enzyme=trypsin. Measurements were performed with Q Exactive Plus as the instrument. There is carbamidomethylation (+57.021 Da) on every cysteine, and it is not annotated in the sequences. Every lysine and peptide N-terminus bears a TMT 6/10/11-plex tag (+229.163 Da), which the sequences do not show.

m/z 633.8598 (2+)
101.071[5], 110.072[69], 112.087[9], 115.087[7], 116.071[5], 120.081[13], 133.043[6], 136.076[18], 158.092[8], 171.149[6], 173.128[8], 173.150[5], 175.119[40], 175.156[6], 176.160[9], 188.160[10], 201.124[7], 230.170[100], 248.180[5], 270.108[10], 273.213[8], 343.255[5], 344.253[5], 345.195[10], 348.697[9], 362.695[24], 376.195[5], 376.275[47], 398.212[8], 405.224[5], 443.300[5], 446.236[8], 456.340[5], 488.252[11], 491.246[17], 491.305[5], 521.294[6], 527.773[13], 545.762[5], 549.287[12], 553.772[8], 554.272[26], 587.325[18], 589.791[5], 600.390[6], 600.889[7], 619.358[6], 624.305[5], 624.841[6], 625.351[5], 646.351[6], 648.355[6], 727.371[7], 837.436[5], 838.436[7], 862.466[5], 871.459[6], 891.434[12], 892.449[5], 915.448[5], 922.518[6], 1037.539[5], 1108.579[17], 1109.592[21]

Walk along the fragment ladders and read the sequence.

For the precursor at m/z 633.8598 in charge state 2+, the neutral mass is 1265.705 Da.

y ladder, read from the C-terminal end, beginning with water plus a proton (19.018):
y1 376.275: +357.257 = K(+229.16)
y2 491.305: +115.030 = D
y3 619.358: +128.053 = Q
y ion 922.518: +303.160 = maybe F + R; order not shown
The last y ion falls 344.19 short of MH+, which corresponds to D with the terminal +229.16

Stepping through the b ions from the N-terminus, beginning from a proton (1.007):
b1 345.195: +344.188 = D with the terminal +229.16
b3 549.287: +204.092 = maybe F + G; order not shown
b4 648.355: +99.068 = V
b6 891.434: +243.079 = maybe D + Q, or E + N; order not shown
Difference between MH+ less water and the last b ion: 357.27 = K(+229.16)

Result: D(204.092 Da)VQDK, incomplete where a mass is shown.

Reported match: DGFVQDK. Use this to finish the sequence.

204.092 = GF (calculated 204.090)
The whole peptide comes to 1265.702 Da, against 1265.705 measured.

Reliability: secure
Ions assigned: imm. Q (101.07), imm. F (120.08), tag ion (230.17), b1 (345.20), y1 (376.28), y2 (491.31), a3 (521.29), b3 (549.29), y3 (619.36), prec-H2O 2+ (624.84), prec-NH3 2+ (625.35), b4 (648.36), b6 (891.43), y6 (922.52)